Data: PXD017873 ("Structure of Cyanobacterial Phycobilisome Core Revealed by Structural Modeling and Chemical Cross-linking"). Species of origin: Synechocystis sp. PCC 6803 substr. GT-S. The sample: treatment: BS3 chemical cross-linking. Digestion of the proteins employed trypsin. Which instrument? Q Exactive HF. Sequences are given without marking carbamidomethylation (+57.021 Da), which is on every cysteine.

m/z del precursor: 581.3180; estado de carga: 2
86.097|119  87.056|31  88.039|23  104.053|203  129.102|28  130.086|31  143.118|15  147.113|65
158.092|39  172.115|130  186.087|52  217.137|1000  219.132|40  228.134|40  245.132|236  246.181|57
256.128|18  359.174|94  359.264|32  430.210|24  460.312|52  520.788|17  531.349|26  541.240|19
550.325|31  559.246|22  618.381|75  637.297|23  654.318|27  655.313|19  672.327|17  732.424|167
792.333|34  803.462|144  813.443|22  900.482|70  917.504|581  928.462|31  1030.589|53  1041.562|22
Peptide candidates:
#1 MINANSATIVK [99%]
Molecular formula: C49H88N14O16S
Theoretical neutral mass: 1160.6223 Da
Cleavages seen: 10 of 10
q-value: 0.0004
Source protein: Allophycocyanin subunit beta-18 (apcF, P74551)
Protein positions: 43-53
Taxon: Synechocystis sp.
Neutral mass: 1160.621 Da
Cleavage: one end was not made by the enzyme
Peaks accounted for: 147.113 y1+, 246.181 y2+, 359.264 y3+, 460.312 y4+, 531.349 y5+, 618.381 y6+, 732.424 y7+, 803.462 y8+, 917.504 y9+, 1030.589 y10+, 245.132 b2+, 359.174 b3+, 430.210 b4+, 129.102 y1-H2O+, 130.086 y1-NH3+, 900.482 y9-NH3+, 217.137 a2+, 158.092 NA-CO internal, 186.087 NA internal, 228.134 IN internal, 86.097 immonium L/I, 87.056 immonium N, 104.053 immonium M